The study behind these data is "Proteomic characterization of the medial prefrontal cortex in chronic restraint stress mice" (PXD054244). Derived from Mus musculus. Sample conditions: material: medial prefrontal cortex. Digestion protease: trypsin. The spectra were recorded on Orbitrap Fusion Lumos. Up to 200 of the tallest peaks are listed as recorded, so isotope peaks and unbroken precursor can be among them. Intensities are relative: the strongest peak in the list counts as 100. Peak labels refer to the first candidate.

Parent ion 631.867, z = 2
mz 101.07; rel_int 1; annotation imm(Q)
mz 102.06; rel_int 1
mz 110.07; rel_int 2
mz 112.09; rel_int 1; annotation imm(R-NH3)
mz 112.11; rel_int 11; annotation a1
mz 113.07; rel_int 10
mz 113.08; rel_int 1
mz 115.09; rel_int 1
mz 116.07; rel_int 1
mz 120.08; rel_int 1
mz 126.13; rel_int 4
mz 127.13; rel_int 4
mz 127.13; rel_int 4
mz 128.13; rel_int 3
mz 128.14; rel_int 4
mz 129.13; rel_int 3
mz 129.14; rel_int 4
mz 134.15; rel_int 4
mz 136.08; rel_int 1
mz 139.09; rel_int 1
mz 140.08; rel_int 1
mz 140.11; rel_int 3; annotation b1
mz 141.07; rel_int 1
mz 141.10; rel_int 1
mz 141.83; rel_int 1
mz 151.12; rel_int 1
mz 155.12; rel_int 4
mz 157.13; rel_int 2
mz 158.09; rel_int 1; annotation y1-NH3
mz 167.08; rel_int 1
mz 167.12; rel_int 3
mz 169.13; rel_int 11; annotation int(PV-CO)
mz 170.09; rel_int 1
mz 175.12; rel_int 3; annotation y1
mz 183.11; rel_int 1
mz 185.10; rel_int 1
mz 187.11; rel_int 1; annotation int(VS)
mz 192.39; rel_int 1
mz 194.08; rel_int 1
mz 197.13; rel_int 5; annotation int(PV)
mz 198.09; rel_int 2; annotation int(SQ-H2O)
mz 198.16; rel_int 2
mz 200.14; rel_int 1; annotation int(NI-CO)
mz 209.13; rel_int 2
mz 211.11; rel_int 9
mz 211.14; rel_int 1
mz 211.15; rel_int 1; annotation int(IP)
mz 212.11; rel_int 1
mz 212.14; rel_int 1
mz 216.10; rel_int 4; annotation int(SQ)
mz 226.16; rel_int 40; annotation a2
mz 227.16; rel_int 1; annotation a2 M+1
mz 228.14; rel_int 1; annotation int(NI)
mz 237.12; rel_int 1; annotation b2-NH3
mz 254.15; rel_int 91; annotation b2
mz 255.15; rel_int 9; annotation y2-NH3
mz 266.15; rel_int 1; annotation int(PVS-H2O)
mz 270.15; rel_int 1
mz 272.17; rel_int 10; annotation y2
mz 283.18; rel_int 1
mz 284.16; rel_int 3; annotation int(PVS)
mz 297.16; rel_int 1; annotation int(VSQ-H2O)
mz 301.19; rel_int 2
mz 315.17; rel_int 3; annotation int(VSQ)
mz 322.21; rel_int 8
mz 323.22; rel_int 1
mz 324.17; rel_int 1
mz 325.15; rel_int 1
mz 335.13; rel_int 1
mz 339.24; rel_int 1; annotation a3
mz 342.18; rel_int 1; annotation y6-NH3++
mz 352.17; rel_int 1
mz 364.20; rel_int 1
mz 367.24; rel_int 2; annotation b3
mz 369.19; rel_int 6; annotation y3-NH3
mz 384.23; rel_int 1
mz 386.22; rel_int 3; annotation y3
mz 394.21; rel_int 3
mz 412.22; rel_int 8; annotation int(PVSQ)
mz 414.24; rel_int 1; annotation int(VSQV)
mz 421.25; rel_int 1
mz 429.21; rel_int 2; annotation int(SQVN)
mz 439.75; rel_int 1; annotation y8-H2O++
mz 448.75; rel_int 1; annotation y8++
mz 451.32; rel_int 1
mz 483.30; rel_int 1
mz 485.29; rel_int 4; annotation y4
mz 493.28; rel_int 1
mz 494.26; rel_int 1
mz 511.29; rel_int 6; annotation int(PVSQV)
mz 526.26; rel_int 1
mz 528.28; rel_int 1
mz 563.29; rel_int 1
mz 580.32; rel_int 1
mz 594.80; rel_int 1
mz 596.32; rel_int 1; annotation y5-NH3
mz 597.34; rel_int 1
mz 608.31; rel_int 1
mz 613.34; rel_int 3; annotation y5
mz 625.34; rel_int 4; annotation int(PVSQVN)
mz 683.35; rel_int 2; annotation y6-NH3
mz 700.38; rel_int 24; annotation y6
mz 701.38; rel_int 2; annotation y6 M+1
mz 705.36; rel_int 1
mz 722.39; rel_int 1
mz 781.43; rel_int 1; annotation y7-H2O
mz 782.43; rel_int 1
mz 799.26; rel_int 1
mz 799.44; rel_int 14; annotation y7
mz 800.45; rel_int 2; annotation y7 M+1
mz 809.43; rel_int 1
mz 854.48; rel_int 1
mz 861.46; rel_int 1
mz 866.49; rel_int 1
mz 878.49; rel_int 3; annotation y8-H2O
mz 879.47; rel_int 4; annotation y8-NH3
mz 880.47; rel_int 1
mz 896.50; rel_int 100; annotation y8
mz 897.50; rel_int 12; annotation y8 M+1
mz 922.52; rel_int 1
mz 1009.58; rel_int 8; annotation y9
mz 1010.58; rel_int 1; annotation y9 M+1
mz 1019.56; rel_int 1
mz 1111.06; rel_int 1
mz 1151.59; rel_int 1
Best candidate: (+26.02)-LNIPVSQVNPR (prob. 90%)
Modifications: an acetaldehyde adduct on the N-terminus
Monoisotopic mass: 1261.7143 Da
Matched intensity: 79%
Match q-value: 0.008
Precursor neutral mass: 1261.719 Da
Order not fixed by the main ion series: none